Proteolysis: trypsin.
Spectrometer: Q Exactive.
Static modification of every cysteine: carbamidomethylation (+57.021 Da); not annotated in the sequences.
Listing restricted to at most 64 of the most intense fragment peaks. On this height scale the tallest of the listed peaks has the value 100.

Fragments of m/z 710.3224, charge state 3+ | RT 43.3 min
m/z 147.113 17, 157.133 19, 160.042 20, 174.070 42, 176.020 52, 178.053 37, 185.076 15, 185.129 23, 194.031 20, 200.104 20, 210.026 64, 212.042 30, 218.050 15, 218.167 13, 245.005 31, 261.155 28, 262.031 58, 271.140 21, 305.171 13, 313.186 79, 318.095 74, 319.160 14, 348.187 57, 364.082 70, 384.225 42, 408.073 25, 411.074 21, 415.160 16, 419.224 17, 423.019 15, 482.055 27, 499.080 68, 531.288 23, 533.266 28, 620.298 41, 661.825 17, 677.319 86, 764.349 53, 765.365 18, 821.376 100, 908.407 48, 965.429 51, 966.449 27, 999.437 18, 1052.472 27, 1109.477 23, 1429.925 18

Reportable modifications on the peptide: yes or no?
No modifications to list.

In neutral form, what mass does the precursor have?
M = (m/z − 1.00728) × 3 = 2127.945 Da.

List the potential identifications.
IAQAFGGGSSGSGSGSGSGSNASGGK - 0.99

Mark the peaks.
y1 147.113; a2 157.133; b2 185.129; int. AQ 200.104; y3 261.155; int. AQA 271.140; b3 313.186; y4 348.187; b4 384.225; y5 419.224; b5 531.288; y6 533.266; y7 620.298; y8 677.319; y9 764.349; y10 821.376; y11 908.407; y12 965.429; y25-H2O 2+ 999.437; y13 1052.472; y14 1109.477

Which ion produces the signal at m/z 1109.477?
The signal at m/z 1109.477 is annotated y14: the last 14 residues (GSGSGSGSNASGGK), charge 1+.